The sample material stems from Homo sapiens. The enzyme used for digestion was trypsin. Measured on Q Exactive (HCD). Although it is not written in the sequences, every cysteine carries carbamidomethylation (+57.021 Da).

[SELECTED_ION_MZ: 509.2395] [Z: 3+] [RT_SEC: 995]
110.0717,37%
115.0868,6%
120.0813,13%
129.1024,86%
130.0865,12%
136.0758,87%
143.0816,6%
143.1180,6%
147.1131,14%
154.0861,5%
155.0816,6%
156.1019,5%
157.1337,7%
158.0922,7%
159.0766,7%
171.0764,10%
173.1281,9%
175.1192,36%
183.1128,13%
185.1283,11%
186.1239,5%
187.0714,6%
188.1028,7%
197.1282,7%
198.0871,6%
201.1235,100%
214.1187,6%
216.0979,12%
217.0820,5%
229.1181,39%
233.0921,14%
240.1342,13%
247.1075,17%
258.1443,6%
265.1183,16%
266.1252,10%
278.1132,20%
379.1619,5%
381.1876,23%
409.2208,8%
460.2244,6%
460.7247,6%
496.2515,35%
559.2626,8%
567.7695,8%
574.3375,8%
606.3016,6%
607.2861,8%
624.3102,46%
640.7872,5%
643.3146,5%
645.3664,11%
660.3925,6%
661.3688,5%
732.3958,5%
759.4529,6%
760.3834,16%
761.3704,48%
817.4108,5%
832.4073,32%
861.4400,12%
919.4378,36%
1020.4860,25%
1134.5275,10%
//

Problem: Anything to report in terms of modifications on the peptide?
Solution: None.

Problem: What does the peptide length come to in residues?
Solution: It contains 13 residues.

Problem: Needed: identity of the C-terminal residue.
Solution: That is arginine (R).

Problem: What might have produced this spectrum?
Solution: VEYNTSAHQSSFR (99%)

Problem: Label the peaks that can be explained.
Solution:
* 175.1192 = y1 +R
* 409.2208 = y3 +SF
* 496.2515 = y4 +S
* 624.3102 = y5 +Q
* 761.3704 = y6 +H
* 381.1876 = y6 2+
* 832.4073 = y7 +A
* 919.4378 = y8 +S
* 460.2244 = y8 2+
* 1020.4860 = y9 +T
* 1134.5275 = y10 +N
* 567.7695 = y10 2+
* 229.1181 = b2 +VE
* 158.0922 = y1-NH3
* 606.3016 = y5-H2O
* 607.2861 = y5-NH3
* 640.7872 = y11-NH3 2+
* 201.1235 = a2
* 159.0766 = int. SA
* 188.1028 = int. NT-CO
* 198.0871 = int. NT-H2O
* 216.0979 = int. NT
* 266.1252 = int. HQ
* 278.1132 = int. YN
* 379.1619 = int. YNT
* 110.0717 = immonium H
* 120.0813 = immonium F
* 136.0758 = immonium Y
* 460.7247 = y8 2+ isotope

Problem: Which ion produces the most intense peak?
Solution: m/z 201.1235 is labelled a2, which refers to the first 2 residues (VE), charge 1+, minus CO.

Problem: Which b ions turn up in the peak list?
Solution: b2.

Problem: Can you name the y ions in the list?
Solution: y1, y3, y4, y5, y6, y7, y8, y9 and y10.

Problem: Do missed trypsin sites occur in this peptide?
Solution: No.